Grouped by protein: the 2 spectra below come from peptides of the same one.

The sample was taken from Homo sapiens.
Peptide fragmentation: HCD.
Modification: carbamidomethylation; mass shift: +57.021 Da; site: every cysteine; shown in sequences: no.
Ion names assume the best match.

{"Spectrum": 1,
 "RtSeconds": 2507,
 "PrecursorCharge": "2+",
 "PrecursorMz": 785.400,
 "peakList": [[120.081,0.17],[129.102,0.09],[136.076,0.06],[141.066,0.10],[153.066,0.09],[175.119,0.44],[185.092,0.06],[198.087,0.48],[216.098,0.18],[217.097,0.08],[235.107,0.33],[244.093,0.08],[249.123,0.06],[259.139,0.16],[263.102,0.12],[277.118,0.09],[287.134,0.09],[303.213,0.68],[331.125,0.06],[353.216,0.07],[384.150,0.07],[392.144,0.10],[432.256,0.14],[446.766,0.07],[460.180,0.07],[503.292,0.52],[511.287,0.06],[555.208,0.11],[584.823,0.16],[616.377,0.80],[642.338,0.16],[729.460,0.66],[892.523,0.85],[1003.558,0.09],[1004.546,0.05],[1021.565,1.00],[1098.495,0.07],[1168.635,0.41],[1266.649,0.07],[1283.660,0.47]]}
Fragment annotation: 175.119 -> y1 +R, 303.213 -> y2 +K, 432.256 -> y3 +E, 503.292 -> y4 +A, 616.377 -> y5 +I, 729.460 -> y6 +I, 892.523 -> y7 +Y, 446.766 -> y7²⁺, 1021.565 -> y8 +E, 511.287 -> y8²⁺, 1168.635 -> y9 +F, 584.823 -> y9²⁺, 1283.660 -> y10 +N(deam), 642.338 -> y10²⁺, 216.098 -> b3 +ASG, 287.134 -> b4 +A, 1003.558 -> y8-H2O, 1004.546 -> y8-NH3, 141.066 -> b2-H2O, 198.087 -> b3-H2O, 384.150 -> b5-H2O, 259.139 -> a4, 235.107 -> internal N(deam)F-CO, 244.093 -> internal GAN(deam), 249.123 -> internal FE-CO, 263.102 -> internal N(deam)F, 277.118 -> internal FE, 331.125 -> internal SGAN(deam), 392.144 -> internal N(deam)FE, 555.208 -> internal N(deam)FEY, 120.081 -> imm(F), 136.076 -> imm(Y)
Interpretation: ASGAN(deam)FEYIIAEKR (confidence 0.99)

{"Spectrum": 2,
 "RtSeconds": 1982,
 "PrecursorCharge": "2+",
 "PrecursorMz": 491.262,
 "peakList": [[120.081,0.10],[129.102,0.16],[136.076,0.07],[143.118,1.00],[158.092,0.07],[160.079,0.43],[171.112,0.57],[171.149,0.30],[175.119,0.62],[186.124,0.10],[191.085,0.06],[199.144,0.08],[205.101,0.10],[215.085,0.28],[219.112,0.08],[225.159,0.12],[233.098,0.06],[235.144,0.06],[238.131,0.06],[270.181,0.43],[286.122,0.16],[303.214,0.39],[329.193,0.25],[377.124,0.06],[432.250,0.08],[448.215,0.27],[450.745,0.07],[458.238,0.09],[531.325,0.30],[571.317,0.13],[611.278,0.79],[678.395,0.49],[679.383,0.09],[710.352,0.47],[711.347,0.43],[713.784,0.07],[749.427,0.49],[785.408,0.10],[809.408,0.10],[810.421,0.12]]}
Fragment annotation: 175.119 -> y1 +R, 303.214 -> y2 +K, 432.250 -> y3 +E, 531.325 -> y4 +V, 678.395 -> y5 +F, 749.427 -> y6 +A, 233.098 -> b2 +MT, 158.092 -> y1-NH3, 215.085 -> b2-H2O, 286.122 -> b3-H2O, 205.101 -> a2, 120.081 -> imm(F)
Interpretation: MTAFVEKR (confidence 0.99)

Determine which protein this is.
Enoyl-CoA hydratase, mitochondrial (ECHS1, P30084).

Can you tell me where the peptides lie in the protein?
ASGANFEYIIAEKR (28-41), MTAFVEKR (276-283).

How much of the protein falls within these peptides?
22 of 290 residues; coverage 8%.